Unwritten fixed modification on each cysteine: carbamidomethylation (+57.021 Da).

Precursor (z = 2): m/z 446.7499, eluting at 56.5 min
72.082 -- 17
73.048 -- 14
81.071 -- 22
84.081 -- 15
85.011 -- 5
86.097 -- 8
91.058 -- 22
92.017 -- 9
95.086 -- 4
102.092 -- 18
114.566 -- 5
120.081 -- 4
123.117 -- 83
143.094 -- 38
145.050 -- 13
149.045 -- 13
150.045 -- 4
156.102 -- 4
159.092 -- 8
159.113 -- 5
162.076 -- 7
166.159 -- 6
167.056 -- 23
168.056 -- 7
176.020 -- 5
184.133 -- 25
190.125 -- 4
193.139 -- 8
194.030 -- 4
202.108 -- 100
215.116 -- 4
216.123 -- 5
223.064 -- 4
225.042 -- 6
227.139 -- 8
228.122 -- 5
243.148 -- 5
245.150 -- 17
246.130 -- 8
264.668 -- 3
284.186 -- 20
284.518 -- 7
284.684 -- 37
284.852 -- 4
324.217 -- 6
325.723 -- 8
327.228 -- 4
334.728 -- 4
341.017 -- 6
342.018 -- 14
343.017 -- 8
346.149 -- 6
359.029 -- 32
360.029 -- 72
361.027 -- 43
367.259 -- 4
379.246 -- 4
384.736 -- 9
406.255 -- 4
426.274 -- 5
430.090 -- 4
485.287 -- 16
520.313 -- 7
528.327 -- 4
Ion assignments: 520.313 y4, 159.113 a2, 72.082 imm(V), 84.081 imm(K-NH3), 86.097 imm(L/I), 159.092 imm(W)
Possible sequences: {"VSWPLYK": "tentative, 60%"}
Measured neutral mass: 891.485 Da

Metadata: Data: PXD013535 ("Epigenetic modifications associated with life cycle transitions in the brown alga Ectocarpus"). Taxonomy: Ectocarpus siliculosus. Conditions of this sample: strain: Ec32; material: histones from isolated nuclei; extract: acid-extracted histones, SDS-PAGE gel band, protease digest. The digesting enzyme was trypsin. Instrument: Q Exactive HF-X, HCD.